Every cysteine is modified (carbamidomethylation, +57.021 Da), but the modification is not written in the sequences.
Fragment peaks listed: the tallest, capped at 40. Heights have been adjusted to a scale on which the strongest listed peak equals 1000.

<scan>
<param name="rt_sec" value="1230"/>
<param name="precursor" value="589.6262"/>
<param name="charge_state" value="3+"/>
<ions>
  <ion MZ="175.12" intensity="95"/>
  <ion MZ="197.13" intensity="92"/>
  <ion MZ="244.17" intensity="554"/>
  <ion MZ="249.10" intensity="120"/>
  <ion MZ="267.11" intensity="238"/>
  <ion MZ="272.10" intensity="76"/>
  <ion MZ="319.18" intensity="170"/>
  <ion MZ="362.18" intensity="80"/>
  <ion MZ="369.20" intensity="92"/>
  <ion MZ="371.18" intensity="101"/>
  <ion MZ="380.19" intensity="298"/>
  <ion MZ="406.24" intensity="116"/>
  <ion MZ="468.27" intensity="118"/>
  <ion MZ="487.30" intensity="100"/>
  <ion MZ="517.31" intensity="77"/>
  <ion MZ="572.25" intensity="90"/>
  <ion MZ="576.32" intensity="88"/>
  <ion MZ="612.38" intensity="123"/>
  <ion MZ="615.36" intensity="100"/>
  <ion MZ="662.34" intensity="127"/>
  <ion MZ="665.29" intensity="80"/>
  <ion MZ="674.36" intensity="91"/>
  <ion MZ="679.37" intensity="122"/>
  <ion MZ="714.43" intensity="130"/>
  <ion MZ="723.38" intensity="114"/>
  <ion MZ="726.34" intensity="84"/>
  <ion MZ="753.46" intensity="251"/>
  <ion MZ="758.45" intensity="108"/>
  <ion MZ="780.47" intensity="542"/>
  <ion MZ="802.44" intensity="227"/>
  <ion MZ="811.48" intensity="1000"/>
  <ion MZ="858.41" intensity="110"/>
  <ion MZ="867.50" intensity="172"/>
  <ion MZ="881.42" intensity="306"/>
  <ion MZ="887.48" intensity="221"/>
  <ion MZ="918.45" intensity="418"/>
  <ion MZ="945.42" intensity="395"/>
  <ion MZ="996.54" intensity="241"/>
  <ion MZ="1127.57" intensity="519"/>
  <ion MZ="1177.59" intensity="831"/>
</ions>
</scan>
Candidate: EHIPVFVSDQM[Oxidation]VGHR, 99%
Modifications: oxidation on M11
Formula: C77H119N23O23S
Precursor error: -0.1 ppm
Source protein: Small ribosomal subunit protein uS19c (rps19, P59776)
Protein positions: 56-70
Organism: Chlamydomonas reinhardtii
Precursor neutral mass: 1765.857 Da
Order not shown by the fragments: E1-H2, P4-V5, S8-M11, G13-H14
Explained peaks:
ion	m/z
y1	175.12
y3	369.20
y4	468.27
y8	945.42
b2	267.11
b3	380.19
b5	576.32
b6	723.38
y6-CH4SO	679.37
y6-NH3	726.34
y8-CH4SO	881.42
b2-H2O	249.10
b3-H2O	362.18

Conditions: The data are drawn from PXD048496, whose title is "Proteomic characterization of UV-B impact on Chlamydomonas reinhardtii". Organism of origin: Chlamydomonas reinhardtii. The sample: material: cells, membrane-enriched pellet; treatment: UV-B; time: 16 h; medium: High Salt Medium. Digested with trypsin. The mass spectrometer was Q Exactive HF.